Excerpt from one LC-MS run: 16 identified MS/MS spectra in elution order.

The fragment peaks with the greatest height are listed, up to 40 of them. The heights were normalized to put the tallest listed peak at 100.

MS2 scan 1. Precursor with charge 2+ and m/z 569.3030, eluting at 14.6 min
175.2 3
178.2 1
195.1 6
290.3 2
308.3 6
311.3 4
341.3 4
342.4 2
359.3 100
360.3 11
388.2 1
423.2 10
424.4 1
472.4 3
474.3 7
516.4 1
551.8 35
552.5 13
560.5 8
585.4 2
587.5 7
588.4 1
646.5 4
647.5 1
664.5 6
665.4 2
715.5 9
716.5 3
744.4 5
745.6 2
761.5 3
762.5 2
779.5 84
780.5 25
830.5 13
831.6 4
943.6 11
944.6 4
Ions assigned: 175.2: y1; 359.3: y3; 474.3: y4; 587.5: y5; 715.5: y6; 830.5: y7; 943.6: y8; 472.4: y8++; 195.1: b2; 308.3: b3; 423.2: b4; 664.5: b6; 779.5: b7; 341.3: y3-H2O; 290.3: b3-H2O; 646.5: b6-H2O; 761.5: b7-H2O; 560.5: parent-H2O++; 360.3: y3 isotope; 424.4: b4 isotope; 588.4: y5 isotope; 665.4: b6 isotope; 716.5: y6 isotope; 780.5: b7 isotope; 831.6: y7 isotope; 944.6: y8 isotope
Candidate: GHLDKIDPSR (99%)
Modifications: none
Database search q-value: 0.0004
Order not shown by the fragments: G1-H2, P8-S9

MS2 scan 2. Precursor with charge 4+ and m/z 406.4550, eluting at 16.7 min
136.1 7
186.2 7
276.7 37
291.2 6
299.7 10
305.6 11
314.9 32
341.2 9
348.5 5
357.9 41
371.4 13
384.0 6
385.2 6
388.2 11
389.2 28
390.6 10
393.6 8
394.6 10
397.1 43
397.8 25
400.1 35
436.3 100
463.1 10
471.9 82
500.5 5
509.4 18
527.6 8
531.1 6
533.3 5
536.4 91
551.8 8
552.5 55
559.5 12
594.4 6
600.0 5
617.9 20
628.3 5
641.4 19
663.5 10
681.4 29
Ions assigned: 389.2: y3; 552.5: y4; 276.7: y4++; 681.4: y5; 341.2: y5++; 186.2: b2; 500.5: b5; 628.3: b6; 436.3: b8++; 471.9: b9++; 536.4: b10++; 357.9: b10+++; 617.9: b11++; 371.4: y3-H2O; 463.1: b9-H2O++; 527.6: b10-H2O++; 314.9: b6++ or b9+++; 136.1: imm(Y)
Candidate: GKDQAKNEAEYIEK (99%)
Modifications: none
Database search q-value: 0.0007
Order not shown by the fragments: G1-K2, D3-A5, N7-E8, I12-K14

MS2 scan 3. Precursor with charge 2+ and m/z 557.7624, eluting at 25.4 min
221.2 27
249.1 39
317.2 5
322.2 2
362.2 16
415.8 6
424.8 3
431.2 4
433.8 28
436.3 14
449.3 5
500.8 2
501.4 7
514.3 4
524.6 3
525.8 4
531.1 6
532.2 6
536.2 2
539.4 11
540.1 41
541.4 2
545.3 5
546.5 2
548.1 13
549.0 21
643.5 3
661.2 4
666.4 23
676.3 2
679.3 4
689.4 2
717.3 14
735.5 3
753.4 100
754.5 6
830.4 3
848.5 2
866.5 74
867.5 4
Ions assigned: 322.2: y2; 436.3: y3; 666.4: y5; 753.4: y6; 866.5: y7; 433.8: y7++; 249.1: b2; 362.2: b3; 449.3: b4; 679.3: b6; 848.5: y7-H2O; 221.2: a2; 549.0: parent-H2O++; 754.5: y6 isotope; 867.5: y7 isotope
Candidate: TFISTENM(ox)R (99%)
Modifications: oxidation on M8
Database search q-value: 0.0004
Order not shown by the fragments: T1-F2, T5-E6, M8-R9

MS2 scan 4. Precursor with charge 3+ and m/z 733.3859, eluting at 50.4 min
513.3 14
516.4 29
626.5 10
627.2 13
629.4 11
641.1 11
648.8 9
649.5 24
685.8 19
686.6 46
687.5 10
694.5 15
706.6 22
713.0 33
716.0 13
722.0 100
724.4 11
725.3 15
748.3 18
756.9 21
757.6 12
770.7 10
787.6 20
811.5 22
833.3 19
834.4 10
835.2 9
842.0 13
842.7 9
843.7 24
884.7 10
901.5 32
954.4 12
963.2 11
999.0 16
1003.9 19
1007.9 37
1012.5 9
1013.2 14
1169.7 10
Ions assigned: 516.4: y4; 629.4: y5; 686.6: y6; 787.6: y7; 901.5: y8; 694.5: y12++; 843.7: y15++; 1007.9: y18++; 513.3: b5; 811.5: b8; 1169.7: b11; 649.5: b12++; 706.6: b13++; 756.9: b14++; 842.0: b16++; 963.2: b18++; 1012.5: b19++ or y9-NH3; 687.5: y6 isotope
Candidate: ALDNVKGLNEDQNTGIEIVR (99%)
Modifications: none
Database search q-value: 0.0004
Order not shown by the fragments: A1-L2, D3-V5, K6-L8, N9-D11, E17-I18, V19-R20

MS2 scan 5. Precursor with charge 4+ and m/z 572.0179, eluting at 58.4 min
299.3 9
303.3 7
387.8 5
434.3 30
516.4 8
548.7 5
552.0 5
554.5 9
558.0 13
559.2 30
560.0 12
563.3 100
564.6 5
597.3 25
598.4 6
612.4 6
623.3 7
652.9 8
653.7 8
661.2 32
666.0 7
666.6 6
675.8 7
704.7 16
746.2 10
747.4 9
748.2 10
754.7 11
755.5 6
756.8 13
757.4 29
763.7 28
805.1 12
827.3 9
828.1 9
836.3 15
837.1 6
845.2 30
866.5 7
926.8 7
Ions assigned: 303.3: y2; 434.3: y3; 597.3: y4; 299.3: y4++; 666.0: y10++; 805.1: y12++; 763.7: b13++; 845.2: b14++; 926.8: b15++; 559.2: b5-NH3; 560.0: b5-NH3 isotope; 598.4: y4 isotope
Candidate: QKDFGTDYAKLEEYYMQR (90%)
Modifications: none
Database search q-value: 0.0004
Order not shown by the fragments: Q1-T6, D7-Y8, A9-E13, Q17-R18

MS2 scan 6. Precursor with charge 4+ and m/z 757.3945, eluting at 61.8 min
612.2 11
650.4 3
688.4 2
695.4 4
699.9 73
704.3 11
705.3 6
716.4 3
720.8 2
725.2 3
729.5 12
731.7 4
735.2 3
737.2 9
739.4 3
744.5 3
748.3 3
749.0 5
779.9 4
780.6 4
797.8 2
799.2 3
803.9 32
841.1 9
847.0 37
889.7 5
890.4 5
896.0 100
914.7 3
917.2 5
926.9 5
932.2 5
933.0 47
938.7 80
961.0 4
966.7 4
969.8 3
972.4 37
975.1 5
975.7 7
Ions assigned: 612.2: y15+++; 737.2: y18+++
Candidate: ITQFEAEFLDHVKGHQQEMLTQIRK (90%)
Modifications: none
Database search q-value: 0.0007
Order not shown by the fragments: I1-E7, F8-D10, H11-K25

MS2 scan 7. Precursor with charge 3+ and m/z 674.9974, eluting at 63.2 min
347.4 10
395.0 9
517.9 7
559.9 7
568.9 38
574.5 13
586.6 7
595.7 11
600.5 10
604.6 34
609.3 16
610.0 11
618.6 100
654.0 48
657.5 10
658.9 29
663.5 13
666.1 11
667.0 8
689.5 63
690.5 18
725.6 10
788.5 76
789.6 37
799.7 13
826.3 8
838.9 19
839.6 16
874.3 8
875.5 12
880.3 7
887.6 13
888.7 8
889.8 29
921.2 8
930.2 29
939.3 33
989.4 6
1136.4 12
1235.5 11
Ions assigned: 347.4: y3; 574.5: y5; 689.5: y6; 788.5: y7; 395.0: y7++; 887.6: y8; 517.9: y9++; 874.3: b7; 989.4: b8; 1136.4: b9; 568.9: b9++; 1235.5: b10; 618.6: b10++; 725.6: b12++; 838.9: b14++; 889.8: b15++; 939.3: b16++; 559.9: b9-H2O++; 609.3: b10-H2O++; 658.9: b11-H2O++; 930.2: b16-H2O++ or y16-NH3++; 690.5: y6 isotope; 888.7: y8 isotope
Candidate: FVDHIFDDM(ox)VVDQVTVK (99%)
Modifications: oxidation on M9
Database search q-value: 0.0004
Order not shown by the fragments: F1-D7, Q13-V14

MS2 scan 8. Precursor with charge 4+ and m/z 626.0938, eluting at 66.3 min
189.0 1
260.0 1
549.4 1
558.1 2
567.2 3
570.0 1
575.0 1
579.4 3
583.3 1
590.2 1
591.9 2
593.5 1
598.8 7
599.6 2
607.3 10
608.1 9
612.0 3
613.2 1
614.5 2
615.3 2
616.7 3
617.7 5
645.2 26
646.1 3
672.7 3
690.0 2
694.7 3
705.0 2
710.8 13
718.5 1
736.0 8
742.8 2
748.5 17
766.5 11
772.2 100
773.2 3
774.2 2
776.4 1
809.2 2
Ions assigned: 616.7: y11++; 645.2: y12++; 694.7: y13++; 809.2: y15++; 591.9: y16+++; 672.7: y18+++; 772.2: y21+++; 607.3: b11++ or y11-H2O++; 710.8: y19+++ or b20+++; 748.5: y20+++ or b21+++
Candidate: GMALNLERDNVGVVVFGNDKLIK (99%)
Modifications: none
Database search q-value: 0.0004
Order not shown by the fragments: G1-M2, A3-N5, L6-E7, D9-N10, V13-K23

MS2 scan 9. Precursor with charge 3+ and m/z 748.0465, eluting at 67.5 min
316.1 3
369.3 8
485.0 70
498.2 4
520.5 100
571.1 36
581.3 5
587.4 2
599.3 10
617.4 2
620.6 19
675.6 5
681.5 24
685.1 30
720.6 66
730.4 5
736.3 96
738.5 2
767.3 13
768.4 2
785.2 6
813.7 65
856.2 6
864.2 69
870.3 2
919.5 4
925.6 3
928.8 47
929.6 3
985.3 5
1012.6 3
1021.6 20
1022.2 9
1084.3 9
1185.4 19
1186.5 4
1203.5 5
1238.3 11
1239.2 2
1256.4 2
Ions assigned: 587.4: y5; 485.0: y8++; 520.5: y9++; 571.1: y10++; 620.6: y11++; 685.1: y12++; 720.6: y13++; 813.7: y14++; 864.2: y15++; 928.8: y16++; 1021.6: y17++; 681.5: y17+++; 617.4: b5; 1203.5: b10; 919.5: y16-H2O++; 1012.6: y17-H2O++; 369.3: b3-H2O; 498.2: b4-H2O; 599.3: b5-H2O; 785.2: b6-H2O; 985.3: b8-H2O
Candidate: EAWETWAEVTAPQRGEILR (99%)
Modifications: none
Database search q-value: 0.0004
Source protein: aldehyde dehydrogenase (NAD(+)) (A0A8W8HYG4)
Location: 96-114
Protein's organism: Magallana gigas
Order not shown by the fragments: E1-A2, P12-R14, G15-R19

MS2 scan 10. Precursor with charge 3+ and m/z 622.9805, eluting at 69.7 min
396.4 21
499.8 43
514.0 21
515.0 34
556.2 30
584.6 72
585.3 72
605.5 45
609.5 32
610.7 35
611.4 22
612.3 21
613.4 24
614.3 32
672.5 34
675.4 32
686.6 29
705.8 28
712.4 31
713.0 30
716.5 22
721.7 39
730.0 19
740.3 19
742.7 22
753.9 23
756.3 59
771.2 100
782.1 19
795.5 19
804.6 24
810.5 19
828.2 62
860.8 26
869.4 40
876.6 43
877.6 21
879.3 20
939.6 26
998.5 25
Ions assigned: 756.3: y6; 869.4: y7; 705.8: y12++; 998.5: b10; 499.8: b10++; 556.2: b11++; 614.3: b12++; 810.5: b15++; 860.8: b16++; 804.6: y14-H2O++
Candidate: IAGSQNLENAIDYMVTK (90%)
Modifications: none
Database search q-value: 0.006
Order not shown by the fragments: I1-Q5, N6-A10, Y13-V15

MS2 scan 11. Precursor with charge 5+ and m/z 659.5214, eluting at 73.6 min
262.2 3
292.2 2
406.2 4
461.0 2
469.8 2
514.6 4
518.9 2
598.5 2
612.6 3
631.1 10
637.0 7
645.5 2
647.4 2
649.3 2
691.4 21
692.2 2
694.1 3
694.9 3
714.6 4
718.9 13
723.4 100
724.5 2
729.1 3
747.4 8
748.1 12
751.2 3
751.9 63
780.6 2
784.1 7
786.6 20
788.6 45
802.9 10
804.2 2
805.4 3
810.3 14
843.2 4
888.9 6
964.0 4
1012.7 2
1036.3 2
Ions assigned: 691.4: y17+++; 748.1: y19+++; 292.2: b3; 406.2: b4; 469.8: b9++; 694.1: b13++
Candidate: SGFNPQHVADGLYGNHLNVMDWTTHELIK (90%)
Modifications: none
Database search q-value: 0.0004
Source protein: Methanethiol oxidase (CGI_10018510, K1QI40)
Location: 209-237
Protein's organism: Magallana gigas
Order not shown by the fragments: S1-F3, P5-A9, G11-L12, G14-K29

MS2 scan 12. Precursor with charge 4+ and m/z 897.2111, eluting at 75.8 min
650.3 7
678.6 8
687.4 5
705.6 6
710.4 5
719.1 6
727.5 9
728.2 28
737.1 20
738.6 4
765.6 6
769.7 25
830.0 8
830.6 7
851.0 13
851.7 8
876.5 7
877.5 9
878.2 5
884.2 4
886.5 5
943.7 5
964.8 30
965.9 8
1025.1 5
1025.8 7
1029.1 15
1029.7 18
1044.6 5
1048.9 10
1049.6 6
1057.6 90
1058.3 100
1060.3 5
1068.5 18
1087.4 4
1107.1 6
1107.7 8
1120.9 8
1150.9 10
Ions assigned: 769.7: y14++; 851.0: y15++; 964.8: y17++; 1029.1: y18++; 1057.6: y19++; 1107.1: y20++; 1150.9: y21++; 876.5: b8; 687.4: b13++; 737.1: b14++; 830.0: b16++; 886.5: b17++; 943.7: b18++; 1025.1: b19++; 1068.5: b10-H2O; 877.5: b17-H2O++
Candidate: LLTSEM(ox)GKPLAESVGELNYGAGFLELFAEEAKR (90%)
Modifications: oxidation on M6
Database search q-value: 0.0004
Order not shown by the fragments: L1-K8, P9-E12, G20-R33

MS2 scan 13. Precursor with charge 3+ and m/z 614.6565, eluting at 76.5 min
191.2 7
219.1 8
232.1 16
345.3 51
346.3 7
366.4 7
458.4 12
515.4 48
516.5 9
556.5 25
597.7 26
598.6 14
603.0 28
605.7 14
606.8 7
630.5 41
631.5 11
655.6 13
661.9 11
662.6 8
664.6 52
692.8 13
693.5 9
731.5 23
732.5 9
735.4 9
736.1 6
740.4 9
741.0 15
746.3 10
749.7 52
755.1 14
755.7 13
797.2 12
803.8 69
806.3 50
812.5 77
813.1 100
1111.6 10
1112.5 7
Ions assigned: 232.1: y2; 345.3: y3; 458.4: y4; 515.4: y5; 630.5: y6; 731.5: y7; 366.4: y7++; 605.7: y11++; 661.9: y12++; 755.1: y13++; 812.5: y14++; 219.1: b2; 1111.6: b9; 556.5: b9++; 664.6: b11++; 692.8: b12++; 749.7: b13++; 806.3: b14++; 655.6: b11-H2O++; 740.4: b13-H2O++; 797.2: b14-H2O++; 191.2: a2; 516.5: y5 isotope; 631.5: y6 isotope; 732.5: y7 isotope; 1112.5: b9 isotope
Candidate: AFDWLHIDLTDGILGR (99%)
Modifications: none
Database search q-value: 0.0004
Order not shown by the fragments: A1-F2, H6-L9, G15-R16

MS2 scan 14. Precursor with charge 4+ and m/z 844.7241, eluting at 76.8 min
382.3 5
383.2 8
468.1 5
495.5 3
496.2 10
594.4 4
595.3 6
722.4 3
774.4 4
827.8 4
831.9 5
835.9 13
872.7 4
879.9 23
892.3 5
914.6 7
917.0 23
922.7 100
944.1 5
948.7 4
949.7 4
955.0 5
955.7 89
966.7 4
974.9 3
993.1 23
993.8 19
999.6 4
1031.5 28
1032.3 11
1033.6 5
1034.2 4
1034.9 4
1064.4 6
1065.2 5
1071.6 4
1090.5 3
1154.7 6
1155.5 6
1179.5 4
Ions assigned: 1071.6: y9; 948.7: y16++; 1033.6: y18++; 1154.7: y20++; 879.9: y23+++; 922.7: y24+++; 993.1: y26+++; 383.2: b4-NH3; 496.2: b5-NH3; 594.4: b6-H2O; 722.4: b7-H2O; 1179.5: b11-H2O; 917.0: b17-H2O++
Candidate: QGVDLVQDNVELGLLKEVEIINNVQDLLKK (90%)
Modifications: none
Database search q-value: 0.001
Order not shown by the fragments: Q1-D4, L5-V6, D8-V10, E11-L12, G13-L14, L15-I21, N22-K30

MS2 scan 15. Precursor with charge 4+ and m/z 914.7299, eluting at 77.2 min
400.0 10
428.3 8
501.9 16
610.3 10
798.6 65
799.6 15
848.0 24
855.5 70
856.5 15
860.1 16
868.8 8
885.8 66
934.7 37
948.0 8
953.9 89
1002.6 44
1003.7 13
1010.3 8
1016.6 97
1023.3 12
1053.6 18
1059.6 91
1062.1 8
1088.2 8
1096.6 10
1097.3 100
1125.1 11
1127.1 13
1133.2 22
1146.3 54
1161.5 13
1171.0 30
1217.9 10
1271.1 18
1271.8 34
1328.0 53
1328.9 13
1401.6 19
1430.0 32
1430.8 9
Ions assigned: 798.6: y7; 400.0: y7++; 855.5: y8; 428.3: y8++; 1002.6: y9; 501.9: y9++; 1016.6: y27+++; 1059.6: y28+++; 1097.3: y29+++; 1146.3: y30+++; 610.3: b5; 1271.1: b22++; 1328.0: b23++; 885.8: b23+++; 1401.6: b24++; 934.7: b24+++; 1430.0: b25++; 953.9: b25+++; 1171.0: b31+++; 1133.2: b20-H2O++ or b30+++; 799.6: y7 isotope; 1003.7: y9 isotope
Candidate: GYFIEPTVFADVKDEMKIAQEEIFGPVQTILK (90%)
Modifications: none
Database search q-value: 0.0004
Order not shown by the fragments: G1-Y2, P6-E22, P26-L31

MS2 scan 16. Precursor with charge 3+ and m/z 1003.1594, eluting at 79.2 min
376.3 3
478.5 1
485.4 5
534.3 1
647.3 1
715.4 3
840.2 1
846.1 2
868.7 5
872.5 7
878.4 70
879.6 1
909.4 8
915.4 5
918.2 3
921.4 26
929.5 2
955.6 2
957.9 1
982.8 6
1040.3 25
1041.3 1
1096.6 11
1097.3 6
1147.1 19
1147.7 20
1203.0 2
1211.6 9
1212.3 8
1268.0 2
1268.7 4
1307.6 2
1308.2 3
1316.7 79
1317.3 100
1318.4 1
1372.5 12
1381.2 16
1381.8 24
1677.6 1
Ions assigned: 485.4: y4; 955.6: y8; 868.7: y14++; 918.2: y15++; 982.8: y16++; 1040.3: y17++; 1096.6: y18++; 1147.1: y19++; 1211.6: y20++; 1316.7: y22++; 878.4: y22+++; 1381.2: y23++; 921.4: y23+++; 376.3: b3; 715.4: b6; 929.5: b8; 1307.6: y22-H2O++; 1372.5: y23-H2O++; 909.4: y15-H2O++ or y15-NH3++
Candidate: FVEPLETLDEVYEEIMDLLEDPRGR (99%)
Modifications: none
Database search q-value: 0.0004
Order not shown by the fragments: F1-V2, P4-L5, Y12-D17, L18-D21, P22-R25

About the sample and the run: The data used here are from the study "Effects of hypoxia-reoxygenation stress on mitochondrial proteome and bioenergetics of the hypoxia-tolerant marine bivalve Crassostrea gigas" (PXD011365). Source organism: Magallana gigas. Sample details: material: gill mitochondria. Proteins were cut into peptides with trypsin. Fragmentation method: CID. The fragment scans are low resolution (about ±0.5 m/z).